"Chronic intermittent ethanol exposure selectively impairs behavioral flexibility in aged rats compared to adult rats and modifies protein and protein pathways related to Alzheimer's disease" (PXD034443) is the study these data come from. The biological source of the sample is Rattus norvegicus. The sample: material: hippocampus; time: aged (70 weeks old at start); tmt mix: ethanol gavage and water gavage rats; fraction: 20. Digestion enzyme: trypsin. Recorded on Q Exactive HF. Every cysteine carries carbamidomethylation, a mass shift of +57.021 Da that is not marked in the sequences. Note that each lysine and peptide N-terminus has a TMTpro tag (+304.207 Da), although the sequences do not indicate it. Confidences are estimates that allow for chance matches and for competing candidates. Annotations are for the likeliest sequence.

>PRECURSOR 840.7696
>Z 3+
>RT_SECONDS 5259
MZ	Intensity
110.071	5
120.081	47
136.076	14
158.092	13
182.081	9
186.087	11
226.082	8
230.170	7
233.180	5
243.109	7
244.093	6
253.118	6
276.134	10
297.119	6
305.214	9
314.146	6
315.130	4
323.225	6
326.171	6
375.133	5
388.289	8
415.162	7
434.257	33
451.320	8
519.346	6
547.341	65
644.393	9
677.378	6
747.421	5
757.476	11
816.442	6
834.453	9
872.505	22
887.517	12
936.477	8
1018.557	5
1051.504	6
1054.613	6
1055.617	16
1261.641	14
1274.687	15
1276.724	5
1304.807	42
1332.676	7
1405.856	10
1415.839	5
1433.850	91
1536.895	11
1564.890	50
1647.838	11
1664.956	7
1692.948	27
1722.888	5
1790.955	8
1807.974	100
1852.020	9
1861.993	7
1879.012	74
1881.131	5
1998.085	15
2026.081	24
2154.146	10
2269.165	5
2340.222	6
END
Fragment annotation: y1 +Y at 182.081; y2 +A at 253.118; b1 +E at 434.257; b2 +I at 547.341; b3 +P at 644.393; b4 +L at 757.476; b5 +D at 872.505; b6 +K at 1304.807; b7 +E at 1433.850; b8 +M at 1564.890; b9 +Q at 1692.948; b10 +D at 1807.974; b11 +A at 1879.012; b12 +F at 2026.081; b13 +Q at 2154.146; b7-H2O at 1415.839; b10-NH3 at 1790.955; b11-NH3 at 1861.993; a2 at 519.346; a7 at 1405.856; a8 at 1536.895; a9 at 1664.956; a12 at 1998.085; int(NA-CO) at 158.092; int(NA) at 186.087; int(QN) at 243.109; int(QD) at 244.093; int(FQ) at 276.134; int(QNA) at 314.146; int(QDA) at 315.130; int(PLD) at 326.171; int(MQD) at 375.133; int(DKE) at 677.378; int(PLDKE) at 887.517; int(PLDKEM) at 1018.557; imm. F at 120.081; imm. Y at 136.076; cleaved tag at 305.214
Proposed peptides:
- EIPLDKEMQDAFQNAY (99%)
Molecular formula: C100[13C]14H176N22[15N]4O35S | Monoisotopic mass: 2519.2863 Da | Intensity explained: 80% | Cleavages seen: 15 of 15 | Protein match: Sodium/potassium-transporting ATPase subunit alpha-2 (Atp1a2, P06686) | Protein positions: 524-539 | Precursor neutral mass: 2519.287 Da | Specificity: one end was not made by the enzyme | Order not shown by the fragments: none